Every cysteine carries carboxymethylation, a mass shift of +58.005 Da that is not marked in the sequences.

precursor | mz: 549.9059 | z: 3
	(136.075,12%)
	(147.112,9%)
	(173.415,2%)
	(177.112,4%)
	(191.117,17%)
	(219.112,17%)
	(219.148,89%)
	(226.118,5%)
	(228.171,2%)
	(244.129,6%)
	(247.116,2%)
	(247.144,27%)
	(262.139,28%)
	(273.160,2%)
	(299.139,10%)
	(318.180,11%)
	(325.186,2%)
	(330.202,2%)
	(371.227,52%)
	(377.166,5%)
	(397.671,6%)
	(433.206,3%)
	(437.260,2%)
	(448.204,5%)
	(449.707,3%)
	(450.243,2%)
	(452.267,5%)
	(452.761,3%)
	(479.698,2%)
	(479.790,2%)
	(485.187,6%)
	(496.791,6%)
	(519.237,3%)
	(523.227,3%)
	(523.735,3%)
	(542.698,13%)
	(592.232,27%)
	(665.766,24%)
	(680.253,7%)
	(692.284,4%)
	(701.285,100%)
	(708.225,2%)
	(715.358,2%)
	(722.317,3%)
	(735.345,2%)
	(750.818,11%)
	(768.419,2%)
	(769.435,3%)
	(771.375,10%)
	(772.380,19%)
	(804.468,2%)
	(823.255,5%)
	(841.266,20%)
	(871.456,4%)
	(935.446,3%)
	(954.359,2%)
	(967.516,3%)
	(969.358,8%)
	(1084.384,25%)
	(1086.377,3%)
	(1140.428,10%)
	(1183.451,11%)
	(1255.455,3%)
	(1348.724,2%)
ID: FVAFVDKCCAADDK 99%
Modifications: only the fixed ones
Molecular formula: C71H106N16O25S2
Precursor mass error: +0.1 ppm
Cleavages seen: 13 of 13
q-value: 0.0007
Protein match: Albumin (ALB, P02769)
Position in protein: 574-587
Organism: Bos taurus
Explained peaks: 147.11 y1 | 191.12 internal-AF-CO | 219.11 internal-AF | 219.15 a2 | 244.13 y2-H2O | 247.14 b2 | 262.14 y2 | 318.18 b3 | 377.17 y3 | 433.21 internal-AFVD | 448.20 y4 | 485.19 y8^2 | 519.24 y5 | 542.70 y9^2 | 592.23 y10^2 | 665.77 y11^2 | 680.25 y6 | 692.28 y12-H2O^2 | 701.29 y12^2 | 750.82 y13^2 | 823.26 y7-H2O | 841.27 y7 | 969.36 y8 | 1084.38 y9 | 1183.45 y10

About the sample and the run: Material from Homo sapiens was analysed. Conditions of this sample: strain: adipose-derived mesenchymal stromal cells; material: conditioned medium; treatment: none (resting); extract: proteins retained on 3 kDa filter. Proteins were proteolysed with trypsin. MS/MS acquired on Orbitrap Fusion.